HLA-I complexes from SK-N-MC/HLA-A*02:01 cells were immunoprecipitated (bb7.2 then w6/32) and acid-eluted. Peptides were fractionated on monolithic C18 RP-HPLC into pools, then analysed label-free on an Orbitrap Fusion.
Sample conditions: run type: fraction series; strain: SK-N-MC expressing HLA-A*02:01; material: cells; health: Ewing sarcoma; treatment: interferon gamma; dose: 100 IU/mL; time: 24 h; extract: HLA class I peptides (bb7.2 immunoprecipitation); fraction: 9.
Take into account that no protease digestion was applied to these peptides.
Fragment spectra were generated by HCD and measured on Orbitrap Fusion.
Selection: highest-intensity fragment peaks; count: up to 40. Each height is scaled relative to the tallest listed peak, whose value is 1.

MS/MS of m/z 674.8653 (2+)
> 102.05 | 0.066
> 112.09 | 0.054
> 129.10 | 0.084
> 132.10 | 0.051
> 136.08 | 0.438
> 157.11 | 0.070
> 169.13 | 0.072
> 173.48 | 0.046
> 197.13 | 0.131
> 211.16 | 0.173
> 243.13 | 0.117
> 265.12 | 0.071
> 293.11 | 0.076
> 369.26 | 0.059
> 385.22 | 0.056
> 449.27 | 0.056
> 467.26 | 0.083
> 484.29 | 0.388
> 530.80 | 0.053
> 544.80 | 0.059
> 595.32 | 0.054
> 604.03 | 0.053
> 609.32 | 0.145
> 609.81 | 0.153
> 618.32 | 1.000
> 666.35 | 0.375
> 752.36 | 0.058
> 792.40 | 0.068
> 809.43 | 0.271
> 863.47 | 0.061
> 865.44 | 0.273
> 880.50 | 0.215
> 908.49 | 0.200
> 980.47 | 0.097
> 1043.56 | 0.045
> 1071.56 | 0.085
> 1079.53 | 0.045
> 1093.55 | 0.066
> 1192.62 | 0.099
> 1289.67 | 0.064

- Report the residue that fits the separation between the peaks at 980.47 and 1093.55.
  Observed 113.08, residue mass 113.08, matched to leucine or isoleucine (L/I).

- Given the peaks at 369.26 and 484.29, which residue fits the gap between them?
  The gap is 115.03, which matches aspartate (D), residue mass 115.03.

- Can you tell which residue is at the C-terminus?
  Leucine or isoleucine (L/I).

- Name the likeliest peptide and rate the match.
  RVIDREGVYEI (prob. 99%)

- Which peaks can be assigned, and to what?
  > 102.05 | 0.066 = immonium E
> 112.09 | 0.054 = immonium R-NH3
> 129.10 | 0.084 = none
> 132.10 | 0.051 = y1
> 136.08 | 0.438 = immonium Y
> 157.11 | 0.070 = none
> 169.13 | 0.072 = none
> 173.48 | 0.046 = none
> 197.13 | 0.131 = none
> 211.16 | 0.173 = none
> 243.13 | 0.117 = y2-H2O
> 265.12 | 0.071 = int. YE-CO
> 293.11 | 0.076 = int. YE
> 369.26 | 0.059 = b3
> 385.22 | 0.056 = b6++
> 449.27 | 0.056 = none
> 467.26 | 0.083 = b4-NH3
> 484.29 | 0.388 = b4
> 530.80 | 0.053 = none
> 544.80 | 0.059 = b9++
> 595.32 | 0.054 = none
> 604.03 | 0.053 = none
> 609.32 | 0.145 = b10++
> 609.81 | 0.153 = b10++ isotope
> 618.32 | 1.000 = none
> 666.35 | 0.375 = p-NH3++
> 752.36 | 0.058 = none
> 792.40 | 0.068 = none
> 809.43 | 0.271 = b7-NH3
> 863.47 | 0.061 = none
> 865.44 | 0.273 = y7
> 880.50 | 0.215 = none
> 908.49 | 0.200 = b8-NH3
> 980.47 | 0.097 = y8
> 1043.56 | 0.045 = none
> 1071.56 | 0.085 = b9-NH3
> 1079.53 | 0.045 = none
> 1093.55 | 0.066 = y9
> 1192.62 | 0.099 = y10
> 1289.67 | 0.064 = none

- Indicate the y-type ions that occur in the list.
  y1, y7, y8, y9 and y10.

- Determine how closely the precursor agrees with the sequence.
  Using the theoretical m/z of 674.8646, one obtains an error of +1.0 ppm.

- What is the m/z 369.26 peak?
  Ion: b3. m/z: 369.26. Corresponds to the first 3 residues (RVI), charge 1+.